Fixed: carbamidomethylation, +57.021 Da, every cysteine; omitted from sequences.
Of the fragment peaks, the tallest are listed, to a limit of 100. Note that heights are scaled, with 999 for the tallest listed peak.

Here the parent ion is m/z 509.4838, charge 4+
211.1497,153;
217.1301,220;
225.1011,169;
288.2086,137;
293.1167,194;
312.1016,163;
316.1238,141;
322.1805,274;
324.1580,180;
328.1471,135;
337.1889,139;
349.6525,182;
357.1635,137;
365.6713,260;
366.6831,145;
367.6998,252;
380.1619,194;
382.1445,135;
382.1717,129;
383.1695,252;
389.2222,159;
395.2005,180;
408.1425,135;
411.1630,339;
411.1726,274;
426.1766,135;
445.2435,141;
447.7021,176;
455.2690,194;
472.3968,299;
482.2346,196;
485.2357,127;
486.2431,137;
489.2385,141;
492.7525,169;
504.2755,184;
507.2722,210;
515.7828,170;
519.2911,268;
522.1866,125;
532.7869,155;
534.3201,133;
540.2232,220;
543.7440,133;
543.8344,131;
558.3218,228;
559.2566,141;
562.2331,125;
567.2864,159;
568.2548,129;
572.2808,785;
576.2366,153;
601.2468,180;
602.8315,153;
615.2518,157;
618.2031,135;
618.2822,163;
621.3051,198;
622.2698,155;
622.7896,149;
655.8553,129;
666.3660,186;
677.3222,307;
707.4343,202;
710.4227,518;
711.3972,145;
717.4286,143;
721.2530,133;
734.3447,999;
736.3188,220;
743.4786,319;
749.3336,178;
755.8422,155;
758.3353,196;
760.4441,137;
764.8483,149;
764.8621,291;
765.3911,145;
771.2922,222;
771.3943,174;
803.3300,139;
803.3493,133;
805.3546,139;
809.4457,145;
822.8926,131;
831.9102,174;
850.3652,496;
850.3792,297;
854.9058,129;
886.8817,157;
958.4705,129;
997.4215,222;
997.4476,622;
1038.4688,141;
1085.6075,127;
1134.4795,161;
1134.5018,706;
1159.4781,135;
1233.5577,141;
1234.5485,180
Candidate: VYEDASHVHFDYSFYR
Confidence: 0.90
Bonds covered: 7 of 15; From protein: Phosphoribosylamine--glycine ligase (purD, A0A3M7LCL0); Position in protein: 391-406; Precursor neutral mass: 2033.906 Da
Assigned peaks: {"y4": 572.28, "y12-H2O++": 755.84, "y12++": 764.85, "y6": 850.38, "y14++": 886.88, "y7": 997.45, "b9": 1038.47, "y8": 1134.50, "y9": 1233.56}

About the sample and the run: The sample is from Chryseobacterium nematophagum. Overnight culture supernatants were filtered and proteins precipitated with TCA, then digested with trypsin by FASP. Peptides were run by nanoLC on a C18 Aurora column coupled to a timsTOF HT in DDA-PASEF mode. Recorded for this sample: material: culture supernatant (secreted proteins); time: overnight culture; extract: TCA precipitation. Digestion was done with trypsin. Run on timsTOF HT.